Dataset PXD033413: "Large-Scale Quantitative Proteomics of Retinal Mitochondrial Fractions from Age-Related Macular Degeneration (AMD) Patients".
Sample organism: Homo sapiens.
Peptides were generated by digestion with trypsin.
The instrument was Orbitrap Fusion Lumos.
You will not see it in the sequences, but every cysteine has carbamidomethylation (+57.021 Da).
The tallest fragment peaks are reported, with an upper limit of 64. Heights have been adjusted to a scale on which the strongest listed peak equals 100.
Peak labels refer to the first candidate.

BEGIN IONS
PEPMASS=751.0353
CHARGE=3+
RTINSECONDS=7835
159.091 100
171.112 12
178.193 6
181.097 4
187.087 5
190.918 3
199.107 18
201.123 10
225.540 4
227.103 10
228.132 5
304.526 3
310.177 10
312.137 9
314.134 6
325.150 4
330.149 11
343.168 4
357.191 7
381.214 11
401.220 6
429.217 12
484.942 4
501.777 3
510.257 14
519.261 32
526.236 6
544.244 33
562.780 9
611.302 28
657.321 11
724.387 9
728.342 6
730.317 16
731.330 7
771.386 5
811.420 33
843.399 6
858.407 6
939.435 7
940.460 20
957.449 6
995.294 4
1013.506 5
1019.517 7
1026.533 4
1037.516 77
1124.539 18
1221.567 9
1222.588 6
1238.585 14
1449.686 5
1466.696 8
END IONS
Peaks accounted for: y2 (310.177) | y3 (381.214) | y4 (510.257) | y5 (611.302) | y6 (724.387) | y7 (811.420) | y8 (940.460) | y9 (1037.516) | y9^2 (519.261) | y10 (1124.539) | y10^2 (562.780) | y11 (1238.585) | y13 (1466.696) | b2 (171.112) | b3 (357.191) | b9 (1013.506) | y9-H2O (1019.517) | y11-NH3 (1221.567) | y13-NH3 (1449.686) | y17-NH3^2 (939.435) | PT-H2O internal (181.097) | PT internal (199.107) | SL internal (201.123) | PE internal (227.103) | IN internal (228.132) | PTM-H2O internal (312.137) | SPE internal (314.134) | PTM internal (330.149) | PTMV internal (429.217) | PTMVD internal (544.244) | imm W (159.091)
Top hit: AVWPTMVDINSPESLTEAYK
P(correct): 0.99
Alternatives: none close
Modifications: none
Monoisotopic mass: 2250.0878 Da
Error: -1.7 ppm
Matched intensity: 82%
Backbone bonds with an ion: 13 of 19
Protein match: Peroxisomal acyl-coenzyme A oxidase 1 (ACOX1, Q15067)
Species: Homo sapiens
Observed mass: 2250.084 Da